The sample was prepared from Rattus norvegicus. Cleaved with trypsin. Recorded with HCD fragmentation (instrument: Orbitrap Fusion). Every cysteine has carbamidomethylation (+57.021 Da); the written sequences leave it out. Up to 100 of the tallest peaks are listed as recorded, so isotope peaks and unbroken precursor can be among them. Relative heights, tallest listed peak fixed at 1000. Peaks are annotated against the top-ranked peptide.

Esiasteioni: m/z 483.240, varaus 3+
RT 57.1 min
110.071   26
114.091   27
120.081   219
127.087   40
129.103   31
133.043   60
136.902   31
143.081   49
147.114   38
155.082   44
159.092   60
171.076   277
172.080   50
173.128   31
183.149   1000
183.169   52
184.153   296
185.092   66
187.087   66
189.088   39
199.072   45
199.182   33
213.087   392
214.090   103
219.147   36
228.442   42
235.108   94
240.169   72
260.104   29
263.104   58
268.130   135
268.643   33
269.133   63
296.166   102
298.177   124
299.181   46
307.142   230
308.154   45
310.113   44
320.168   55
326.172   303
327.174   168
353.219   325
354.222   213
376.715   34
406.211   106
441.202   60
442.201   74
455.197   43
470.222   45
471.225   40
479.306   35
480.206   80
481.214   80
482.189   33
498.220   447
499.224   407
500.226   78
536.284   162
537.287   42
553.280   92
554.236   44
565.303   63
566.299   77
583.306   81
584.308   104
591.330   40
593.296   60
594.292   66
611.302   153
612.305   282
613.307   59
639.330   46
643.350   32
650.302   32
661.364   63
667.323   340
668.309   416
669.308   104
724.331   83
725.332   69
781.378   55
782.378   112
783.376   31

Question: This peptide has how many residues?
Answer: Peptide length = 12 residues.

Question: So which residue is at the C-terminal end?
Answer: It is lysine (K).

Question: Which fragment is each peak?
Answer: [(110.071, "immonium H"), (120.081, "immonium F"), (129.103, "y1-18"), (133.043, "immonium C(cam)"), (147.114, "y1"), (199.182, "a2"), (268.643, "b5(2+)"), (307.142, "y2"), (310.113, "int. HGD"), (406.211, "y3"), (536.284, "b5"), (537.287, "b5 isotope"), (553.280, "y4"), (639.330, "a6"), (650.302, "y5-18"), (667.323, "b6"), (668.309, "y5"), (669.308, "y5 isotope"), (781.378, "y6")]

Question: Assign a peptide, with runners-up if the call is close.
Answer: ILHGDMIDFVCK
Chance of being right: 0.99

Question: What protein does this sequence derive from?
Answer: Coagulation factor XIII B chain (F13b, B1H260), residues 476 to 487.

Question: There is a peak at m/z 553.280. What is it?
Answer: The signal at m/z 553.280 is annotated y4: the last 4 residues (FVCK), charge 1+.